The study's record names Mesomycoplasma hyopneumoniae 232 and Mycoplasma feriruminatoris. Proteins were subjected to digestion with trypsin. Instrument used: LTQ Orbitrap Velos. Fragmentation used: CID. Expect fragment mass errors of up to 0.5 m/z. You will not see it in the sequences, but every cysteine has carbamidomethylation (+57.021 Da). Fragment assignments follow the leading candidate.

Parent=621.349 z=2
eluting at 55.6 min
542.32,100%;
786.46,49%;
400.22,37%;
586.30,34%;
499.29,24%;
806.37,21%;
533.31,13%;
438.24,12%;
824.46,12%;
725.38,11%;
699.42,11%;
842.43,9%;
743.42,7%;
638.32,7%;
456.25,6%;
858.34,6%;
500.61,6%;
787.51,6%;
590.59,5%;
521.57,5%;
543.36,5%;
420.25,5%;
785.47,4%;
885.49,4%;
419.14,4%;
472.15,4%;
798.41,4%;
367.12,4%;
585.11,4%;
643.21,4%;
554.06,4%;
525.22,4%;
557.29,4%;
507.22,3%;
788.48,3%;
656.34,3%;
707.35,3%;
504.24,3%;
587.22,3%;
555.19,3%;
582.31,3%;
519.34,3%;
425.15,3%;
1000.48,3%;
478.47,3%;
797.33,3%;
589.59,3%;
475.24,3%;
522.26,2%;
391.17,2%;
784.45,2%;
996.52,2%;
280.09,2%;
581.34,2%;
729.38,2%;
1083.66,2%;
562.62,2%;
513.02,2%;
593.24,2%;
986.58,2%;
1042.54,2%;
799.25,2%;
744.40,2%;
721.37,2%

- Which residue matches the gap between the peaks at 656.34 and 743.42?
  That is a gap of 87.08, so it matches serine (S) (residue mass 87.03).

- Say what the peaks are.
  400.22 is y3+ +PQR, 499.29 is y4+ +V, 586.30 is y5+ +S, 699.42 is y6+ +I, 786.46 is y7+ +S, 885.49 is y8+ +V, 986.58 is y9+ +T, 1083.66 is y10+ +P, 542.32 is y10++, 456.25 is b5+, 656.34 is b7+ +SI, 743.42 is b8+ +S, 842.43 is b9+ +V, 533.31 is y10-H2O++, 438.24 is b5-H2O+, 525.22 is b6-H2O+, 638.32 is b7-H2O+, 725.38 is b8-H2O+, 824.46 is b9-H2O+, 587.22 is y5+ isotope, 744.40 is b8+ isotope, 787.51 is y7+ isotope

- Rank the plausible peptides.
  - GTPTVSISVPQR, firm, 99%

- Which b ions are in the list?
  b5, b7, b8 and b9.